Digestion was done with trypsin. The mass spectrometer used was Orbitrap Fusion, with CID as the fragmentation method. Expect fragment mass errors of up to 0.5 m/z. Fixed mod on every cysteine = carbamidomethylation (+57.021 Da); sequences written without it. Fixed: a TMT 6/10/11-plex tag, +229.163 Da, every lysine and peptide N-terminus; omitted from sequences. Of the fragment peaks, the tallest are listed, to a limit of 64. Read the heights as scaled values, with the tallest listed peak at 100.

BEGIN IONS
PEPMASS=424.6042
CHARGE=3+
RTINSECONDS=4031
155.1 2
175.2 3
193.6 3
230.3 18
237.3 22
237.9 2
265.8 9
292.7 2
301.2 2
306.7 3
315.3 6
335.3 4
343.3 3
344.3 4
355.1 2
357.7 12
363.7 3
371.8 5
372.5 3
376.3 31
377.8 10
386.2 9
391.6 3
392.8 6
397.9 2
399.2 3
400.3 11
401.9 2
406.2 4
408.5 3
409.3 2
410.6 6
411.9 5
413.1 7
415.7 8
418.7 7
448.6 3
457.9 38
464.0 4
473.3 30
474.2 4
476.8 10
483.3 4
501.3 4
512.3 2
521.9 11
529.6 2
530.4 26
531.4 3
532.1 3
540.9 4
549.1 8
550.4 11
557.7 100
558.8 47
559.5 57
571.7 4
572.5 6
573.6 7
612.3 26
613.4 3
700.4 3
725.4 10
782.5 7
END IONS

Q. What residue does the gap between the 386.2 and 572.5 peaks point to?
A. Gap 186.3: tryptophan (W), residue mass 186.1.

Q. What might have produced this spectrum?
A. RWGLGPK (confidence 99%)

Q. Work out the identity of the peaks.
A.
237.3	y2(2+)
265.8	y3(2+)
376.3	y1
386.2	b1
400.3	b5(2+)
473.3	y2
474.2	y2 13C
530.4	y3
531.4	y3 13C
572.5	b2
612.3	b3-NH3
613.4	b3-NH3 13C
700.4	y5

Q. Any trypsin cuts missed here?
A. Yes, 1; the enzyme did not cut after R1.

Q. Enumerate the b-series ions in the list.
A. b1, b2 and b5.

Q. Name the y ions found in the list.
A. y1, y2, y3 and y5.